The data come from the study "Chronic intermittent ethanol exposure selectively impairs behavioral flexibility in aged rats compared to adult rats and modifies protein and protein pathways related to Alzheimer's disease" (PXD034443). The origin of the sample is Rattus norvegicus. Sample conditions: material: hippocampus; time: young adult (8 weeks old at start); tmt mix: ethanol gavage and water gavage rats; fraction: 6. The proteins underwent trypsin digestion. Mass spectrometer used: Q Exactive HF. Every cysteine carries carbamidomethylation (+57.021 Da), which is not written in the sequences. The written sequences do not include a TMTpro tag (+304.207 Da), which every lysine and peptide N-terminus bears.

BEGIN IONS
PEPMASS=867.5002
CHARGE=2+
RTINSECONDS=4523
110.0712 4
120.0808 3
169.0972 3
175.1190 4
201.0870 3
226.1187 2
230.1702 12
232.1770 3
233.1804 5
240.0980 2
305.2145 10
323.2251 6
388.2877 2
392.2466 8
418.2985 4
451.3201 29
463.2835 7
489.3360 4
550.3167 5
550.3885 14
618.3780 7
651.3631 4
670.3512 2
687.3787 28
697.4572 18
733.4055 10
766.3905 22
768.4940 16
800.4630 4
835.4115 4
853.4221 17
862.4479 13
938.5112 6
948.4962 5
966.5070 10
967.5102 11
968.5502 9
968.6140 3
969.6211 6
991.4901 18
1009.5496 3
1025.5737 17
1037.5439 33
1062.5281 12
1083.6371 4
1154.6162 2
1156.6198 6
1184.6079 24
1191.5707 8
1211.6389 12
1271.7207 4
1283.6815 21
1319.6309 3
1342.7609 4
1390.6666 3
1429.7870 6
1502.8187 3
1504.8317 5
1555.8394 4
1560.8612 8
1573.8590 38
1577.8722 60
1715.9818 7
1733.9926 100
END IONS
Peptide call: SASTDSLAFVK
Confidence: 0.99
Alternative assignments: n/a
PTMs: only the fixed ones; Calculated monoisotopic mass: 1732.9856 Da; Matched intensity: 54%; Bond coverage: 10 of 10; Taxon: Rattus norvegicus
Annotated peaks:
* 451.32 = y1
* 550.39 = y2
* 697.46 = y3
* 768.49 = y4
* 968.61 = y6
* 1083.64 = y7
* 1271.72 = y9
* 1342.76 = y10
* 392.25 = b1
* 463.28 = b2
* 550.32 = b3
* 651.36 = b4
* 766.39 = b5
* 853.42 = b6
* 966.51 = b7
* 1037.54 = b8
* 1184.61 = b9
* 1283.68 = b10
* 835.41 = b6-H2O
* 948.50 = b7-H2O
* 938.51 = a7
* 1009.55 = a8
* 1156.62 = a9
* 1733.99 = parent
* 120.08 = imm. F
* 305.21 = whole tag
* 967.51 = b7 13C